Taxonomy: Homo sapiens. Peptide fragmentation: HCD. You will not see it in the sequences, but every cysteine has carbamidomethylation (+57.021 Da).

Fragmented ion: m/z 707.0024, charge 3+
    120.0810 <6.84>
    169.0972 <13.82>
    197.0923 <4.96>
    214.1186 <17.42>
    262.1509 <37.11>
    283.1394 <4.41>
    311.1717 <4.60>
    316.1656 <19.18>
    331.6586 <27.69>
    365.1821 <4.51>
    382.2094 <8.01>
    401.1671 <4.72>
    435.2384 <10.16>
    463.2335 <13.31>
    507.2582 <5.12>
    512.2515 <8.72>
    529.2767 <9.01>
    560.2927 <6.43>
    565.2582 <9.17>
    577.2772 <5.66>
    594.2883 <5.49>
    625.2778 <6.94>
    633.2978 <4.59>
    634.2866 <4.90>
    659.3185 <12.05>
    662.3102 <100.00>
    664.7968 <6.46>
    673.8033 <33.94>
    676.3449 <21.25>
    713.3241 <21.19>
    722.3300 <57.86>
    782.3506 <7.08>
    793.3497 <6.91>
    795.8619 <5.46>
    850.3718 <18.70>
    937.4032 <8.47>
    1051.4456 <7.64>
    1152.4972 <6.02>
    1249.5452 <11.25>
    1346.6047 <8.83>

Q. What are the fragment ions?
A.
262.1509 → y2
565.2582 → y5
662.3102 → y6
331.6586 → y6(2+)
793.3497 → y7
850.3718 → y8
937.4032 → y9
1051.4456 → y10
1152.4972 → y11
1249.5452 → y12
625.2778 → y12(2+)
1346.6047 → y13
673.8033 → y13(2+)
722.3300 → y14(2+)
795.8619 → y15(2+)
214.1186 → b2
311.1717 → b3
382.2094 → b4
529.2767 → b5
676.3449 → b6
664.7968 → y13-H2O(2+)
713.3241 → y14-H2O(2+)
197.0923 → b2-NH3
365.1821 → b4-NH3
512.2515 → b5-NH3
659.3185 → b6-NH3
169.0972 → int. PA
283.1394 → int. NPA
316.1656 → int. PAF
401.1671 → int. PTSD
463.2335 → int. PAFF
507.2582 → int. PPPTN
594.2883 → int. PPPTNS
120.0810 → immonium F

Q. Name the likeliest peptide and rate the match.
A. VNPAFFPPPTNSGMPTSDSR
Confidence: high

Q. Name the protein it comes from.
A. Cleavage and polyadenylation specificity factor subunit 6 (CPSF6, Q16630), residues 357 to 376.